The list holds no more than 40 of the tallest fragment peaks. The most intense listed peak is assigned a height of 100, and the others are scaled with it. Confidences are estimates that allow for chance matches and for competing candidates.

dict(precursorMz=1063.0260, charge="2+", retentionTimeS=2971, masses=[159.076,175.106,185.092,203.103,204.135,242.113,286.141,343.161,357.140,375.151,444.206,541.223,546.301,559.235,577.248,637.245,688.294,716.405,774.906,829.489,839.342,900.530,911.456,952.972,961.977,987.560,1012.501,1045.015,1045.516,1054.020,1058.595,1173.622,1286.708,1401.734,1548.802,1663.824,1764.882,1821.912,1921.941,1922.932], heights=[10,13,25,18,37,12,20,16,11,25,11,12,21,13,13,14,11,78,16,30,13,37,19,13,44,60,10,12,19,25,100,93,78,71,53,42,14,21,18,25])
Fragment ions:
  204.135 y2 +GK
  546.301 y5 +RAD
  716.405 y7 +GL
  829.489 y8 +I
  900.530 y9 +A
  987.560 y10 +S
  1058.595 y11 +A
  1173.622 y12 +D
  1286.708 y13 +L
  1401.734 y14 +D
  1548.802 y15 +F
  774.906 y15^2
  1663.824 y16 +D
  1764.882 y17 +T
  1821.912 y18 +G
  911.456 y18^2
  1922.932 y19 +T
  961.977 y19^2
  1012.501 y20^2 +T
  203.103 b2 +TT
  577.248 b6
  839.342 b8 +FD
  952.972 y19-H2O^2
  185.092 b2-H2O
  286.141 b3-H2O
  343.161 b4-H2O
  444.206 b5-H2O
  559.235 b6-H2O
  175.106 a2
  1054.020 parent-H2O^2
  159.076 internal TG
  375.151 internal TGTD
Likeliest peptide: TTTGTDFDLDASAIGLRADGK
Estimated probability: 99%
PTMs: none | Chemical formula: C89H145N25O35 | Theoretical neutral mass: 2124.0335 Da | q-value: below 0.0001 | Observed mass: 2124.037 Da | Order not fixed by the main ion series: G15-L16, R17-D19, G20-K21

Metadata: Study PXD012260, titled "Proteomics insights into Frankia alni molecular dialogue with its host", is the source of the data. The analysed material came from Frankia alni ACN14a. Conditions of this sample: strain: ACN14a. Protease: trypsin. Acquired on Q Exactive.